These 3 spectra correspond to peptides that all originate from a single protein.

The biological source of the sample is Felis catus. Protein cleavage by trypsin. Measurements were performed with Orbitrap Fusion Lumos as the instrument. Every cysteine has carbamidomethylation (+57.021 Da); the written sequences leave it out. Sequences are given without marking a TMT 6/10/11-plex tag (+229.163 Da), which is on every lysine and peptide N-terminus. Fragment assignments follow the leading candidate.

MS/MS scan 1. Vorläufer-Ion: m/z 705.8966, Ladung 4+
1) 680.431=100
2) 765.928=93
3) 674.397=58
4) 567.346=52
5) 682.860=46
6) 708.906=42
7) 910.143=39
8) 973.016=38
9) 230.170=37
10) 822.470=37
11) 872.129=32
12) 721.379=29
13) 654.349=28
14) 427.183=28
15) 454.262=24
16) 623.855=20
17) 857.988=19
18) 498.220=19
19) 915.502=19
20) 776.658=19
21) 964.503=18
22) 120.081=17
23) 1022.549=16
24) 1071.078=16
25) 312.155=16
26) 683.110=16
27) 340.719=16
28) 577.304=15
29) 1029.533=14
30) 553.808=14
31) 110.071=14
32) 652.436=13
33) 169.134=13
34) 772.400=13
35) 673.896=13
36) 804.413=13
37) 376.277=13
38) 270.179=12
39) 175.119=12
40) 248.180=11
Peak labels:
  680.431 b4
  765.928 y11^2
  567.346 b3
  708.906 y10^2
  973.016 y15^2
  230.170 cleaved tag
  822.470 y12^2
  427.183 internal-PVDD
  454.262 b2
  623.855 y8^2
  857.988 y13^2
  498.220 internal-PVDDA
  915.502 y14^2
  964.503 y15-NH3^2
  1022.549 y16^2
  1071.078 y17^2
  312.155 internal-PVD
  340.719 b4^2
  553.808 b8^2
  110.071 immonium H
  652.436 a4
  175.119 y1
ID: HSLLPVDDAINGLSEEQKQLR
P(correct): 0.99
Runners-up: none in contention

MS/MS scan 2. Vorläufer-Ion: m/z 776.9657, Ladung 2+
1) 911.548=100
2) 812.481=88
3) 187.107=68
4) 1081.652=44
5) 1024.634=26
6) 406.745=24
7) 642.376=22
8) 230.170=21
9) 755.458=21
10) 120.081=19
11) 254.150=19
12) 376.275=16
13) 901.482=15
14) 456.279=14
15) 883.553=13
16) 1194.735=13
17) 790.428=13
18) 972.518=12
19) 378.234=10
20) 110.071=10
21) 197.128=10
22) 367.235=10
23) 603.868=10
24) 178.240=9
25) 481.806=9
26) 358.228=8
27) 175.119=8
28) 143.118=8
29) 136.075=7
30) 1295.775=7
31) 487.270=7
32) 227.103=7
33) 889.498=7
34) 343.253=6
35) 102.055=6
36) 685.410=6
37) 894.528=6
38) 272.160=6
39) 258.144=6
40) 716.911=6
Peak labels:
  911.548 b7
  812.481 b6
  187.107 y2
  1081.652 b9
  1024.634 b8
  642.376 b4
  230.170 cleaved tag
  755.458 b5
  254.150 internal-GIT-H2O
  883.553 a7
  1194.735 b10
  358.228 b1
  1295.775 b11
  894.528 b7-NH3
  272.160 internal-GIT
  258.144 y3
ID: QLGNLGVLGITAPA
P(correct): 0.99
Runners-up: none in contention

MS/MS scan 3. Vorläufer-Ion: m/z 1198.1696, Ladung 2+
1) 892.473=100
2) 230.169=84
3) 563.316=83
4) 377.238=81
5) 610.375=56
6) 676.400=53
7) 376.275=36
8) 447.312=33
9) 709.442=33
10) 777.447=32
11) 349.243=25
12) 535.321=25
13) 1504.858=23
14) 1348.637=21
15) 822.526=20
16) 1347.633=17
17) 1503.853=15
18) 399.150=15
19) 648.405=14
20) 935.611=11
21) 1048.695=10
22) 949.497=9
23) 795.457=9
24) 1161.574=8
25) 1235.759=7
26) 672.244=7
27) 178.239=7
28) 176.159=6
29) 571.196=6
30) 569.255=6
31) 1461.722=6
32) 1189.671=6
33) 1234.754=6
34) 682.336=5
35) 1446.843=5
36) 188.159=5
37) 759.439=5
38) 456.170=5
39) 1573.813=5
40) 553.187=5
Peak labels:
  892.473 b5
  230.169 cleaved tag
  563.316 b2
  377.238 b1
  610.375 y3
  676.400 b3
  376.275 y1
  447.312 y2
  709.442 y4
  777.447 b4
  349.243 a1
  535.321 a2
  1504.858 y12+i
  1348.637 b10+i
  822.526 y5
  1347.633 b10
  1503.853 y12
  399.150 internal-PDAD
  648.405 a3
  935.611 y6
  1048.695 y7
  949.497 b6
  1161.574 b8
  1235.759 y9+i
  1234.754 y9
  1446.843 y11
  759.439 b4-H2O
  1573.813 b12
ID: FWITN[Deamidated]GPDADILLVYAK
P(correct): 0.99
Runners-up: none in contention

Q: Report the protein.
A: Isovaleryl-CoA dehydrogenase, mitochondrial (IVD, A0ABI7Y7Z3).

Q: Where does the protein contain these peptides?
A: HSLLPVDDAINGLSEEQKQLR (36-56), QLGNLGVLGITAPA (89-102), FWITNGPDADILLVYAK (200-216).

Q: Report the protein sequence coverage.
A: 12% coverage, from 52 of 429 residues.